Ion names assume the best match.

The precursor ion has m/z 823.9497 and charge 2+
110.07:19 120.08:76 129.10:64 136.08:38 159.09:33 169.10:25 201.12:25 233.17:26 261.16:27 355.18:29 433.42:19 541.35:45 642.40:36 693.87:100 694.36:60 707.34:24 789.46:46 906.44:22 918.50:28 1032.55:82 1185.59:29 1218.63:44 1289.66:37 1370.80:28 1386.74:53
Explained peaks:
  541.35 y5
  642.40 y6 +T
  789.46 y7 +F
  918.50 y8 +E
  1032.55 y9 +N
  1218.63 y10 +W
  1289.66 y11 +A
  1386.74 y12 +P
  693.87 y12++
  261.16 b2 +IF
  1185.59 b10-H2O
  233.17 a2
  169.10 PA internal
  355.18 PAW internal
  120.08 imm. F
  159.09 imm. W
Call: IFPAWNEFTPGLVR
Match confidence: strong, 90%
Lower-ranked matches: -
Monoisotopic mass: 1645.8617 Da
Share of listed intensity explained: 71%
Protein match: Indolepyruvate oxidoreductase subunit IorA (SAMN02745219_02830, A0A1M6KAT7)
Position in protein: 300-313
Measured neutral mass: 1645.885 Da
Order not fixed by the main ion series: I1-F2, P10-R14

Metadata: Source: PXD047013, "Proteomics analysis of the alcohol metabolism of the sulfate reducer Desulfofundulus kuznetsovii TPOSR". Species: Desulfofundulus sp. TPOSR. The peptides result from digestion with trypsin. Mass spectrometer: Orbitrap Exploris 480. Fragmentation method: HCD.